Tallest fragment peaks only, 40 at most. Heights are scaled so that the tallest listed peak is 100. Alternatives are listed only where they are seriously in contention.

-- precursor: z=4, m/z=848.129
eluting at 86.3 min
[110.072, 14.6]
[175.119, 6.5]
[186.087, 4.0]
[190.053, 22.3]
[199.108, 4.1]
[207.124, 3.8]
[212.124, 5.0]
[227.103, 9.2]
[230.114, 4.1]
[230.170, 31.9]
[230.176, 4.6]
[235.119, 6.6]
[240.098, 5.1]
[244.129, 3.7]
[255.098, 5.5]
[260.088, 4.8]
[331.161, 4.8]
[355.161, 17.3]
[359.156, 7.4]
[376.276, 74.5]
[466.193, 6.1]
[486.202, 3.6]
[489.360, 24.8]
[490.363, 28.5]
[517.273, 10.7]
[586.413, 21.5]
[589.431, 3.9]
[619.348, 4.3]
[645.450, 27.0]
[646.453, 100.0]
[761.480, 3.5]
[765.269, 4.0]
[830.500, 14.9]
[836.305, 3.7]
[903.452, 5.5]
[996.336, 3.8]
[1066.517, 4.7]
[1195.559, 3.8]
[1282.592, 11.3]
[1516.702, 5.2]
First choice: [+42.0106]-M[+15.9949]EPEQMLEGQTQVAENPHSEYGLTDNVER 70%; [+42.0106]-MEPEQM[+15.9949]LEGQTQVAENPHSEYGLTDNVER 20%
The doubt is over which residue is modified.
Precursor neutral mass: 3388.487 Da
Annotated peaks (best match): [(190.05, "b1"), (110.07, "H immonium"), (1282.59, "y11"), (517.27, "y4"), (175.12, "y1"), (903.45, "y8"), (255.10, "b2-CH4SO"), (1516.70, "y13"), (1066.52, "y9"), (1195.56, "y10")]

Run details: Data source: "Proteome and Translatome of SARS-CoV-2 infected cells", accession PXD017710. Source species: Homo sapiens. The protein sample was treated with trypsin for digestion. Setup: Q Exactive HF, HCD.